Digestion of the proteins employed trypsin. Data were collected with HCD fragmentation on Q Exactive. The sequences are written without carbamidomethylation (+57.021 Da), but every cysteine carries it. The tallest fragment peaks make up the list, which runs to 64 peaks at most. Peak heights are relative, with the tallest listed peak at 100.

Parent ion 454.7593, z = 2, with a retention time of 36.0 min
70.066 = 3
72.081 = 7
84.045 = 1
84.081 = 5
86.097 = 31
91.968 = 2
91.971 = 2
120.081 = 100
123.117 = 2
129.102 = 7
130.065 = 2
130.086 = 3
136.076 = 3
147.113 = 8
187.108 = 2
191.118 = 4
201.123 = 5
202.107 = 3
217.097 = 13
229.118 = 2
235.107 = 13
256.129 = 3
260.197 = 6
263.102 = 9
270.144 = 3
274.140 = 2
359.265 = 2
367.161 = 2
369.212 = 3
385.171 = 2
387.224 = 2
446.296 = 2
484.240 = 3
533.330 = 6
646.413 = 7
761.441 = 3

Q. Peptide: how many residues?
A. Number of residues: 8.

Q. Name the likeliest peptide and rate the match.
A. FDLSSVLK (confident, 99%)

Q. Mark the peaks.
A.
* 147.113 = y(1)
* 260.197 = y(2)
* 359.265 = y(3)
* 446.296 = y(4)
* 533.330 = y(5)
* 646.413 = y(6)
* 761.441 = y(7)
* 263.102 = b(2)
* 129.102 = y(1)-H2O
* 130.086 = y(1)-NH3
* 235.107 = a(2)
* 187.108 = internal SV
* 201.123 = internal LS
* 229.118 = internal DL
* 256.129 = internal SSV-H2O
* 274.140 = internal SSV
* 387.224 = internal LSSV
* 72.081 = imm(V)
* 84.081 = imm(K-NH3)
* 86.097 = imm(L/I)
* 120.081 = imm(F)